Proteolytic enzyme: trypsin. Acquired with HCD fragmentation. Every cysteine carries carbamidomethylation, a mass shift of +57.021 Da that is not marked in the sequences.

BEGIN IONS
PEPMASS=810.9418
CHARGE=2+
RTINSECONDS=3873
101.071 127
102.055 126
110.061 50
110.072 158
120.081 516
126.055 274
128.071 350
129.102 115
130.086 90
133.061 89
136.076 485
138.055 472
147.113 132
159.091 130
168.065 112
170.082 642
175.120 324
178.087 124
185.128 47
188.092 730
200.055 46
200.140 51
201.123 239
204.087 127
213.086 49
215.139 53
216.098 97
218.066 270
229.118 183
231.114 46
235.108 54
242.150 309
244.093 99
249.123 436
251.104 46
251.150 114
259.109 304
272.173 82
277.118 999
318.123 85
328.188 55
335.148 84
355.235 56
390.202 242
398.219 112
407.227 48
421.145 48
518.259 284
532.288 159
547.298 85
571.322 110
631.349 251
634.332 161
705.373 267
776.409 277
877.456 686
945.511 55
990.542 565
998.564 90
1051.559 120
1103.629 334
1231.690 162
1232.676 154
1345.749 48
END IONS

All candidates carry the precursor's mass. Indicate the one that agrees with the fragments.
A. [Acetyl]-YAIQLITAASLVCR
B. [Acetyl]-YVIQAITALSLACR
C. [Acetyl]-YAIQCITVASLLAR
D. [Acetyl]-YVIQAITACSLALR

The answer is A. The b and y ion matches total 14 for A, 2 for B, 6 for C and 1 for D.

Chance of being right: 99%
Annotated peaks: y1 at 175.120; y2 at 335.148; y4 at 547.298; y5 at 634.332; y6 at 705.373; y7 at 776.409; y8 at 877.456; y9 at 990.542; y10 at 1103.629; y11 at 1231.690; b2 at 277.118; b3 at 390.202; b4 at 518.259; b5 at 631.349; y2-NH3 at 318.123; b2-H2O at 259.109; a1 at 178.087; a2 at 249.123; int(AI) at 185.128; int(SL) at 201.123; int(IT) at 215.139; int(IQ) at 242.150; int(IQL) at 355.235; immonium Q at 101.071; immonium Y at 136.076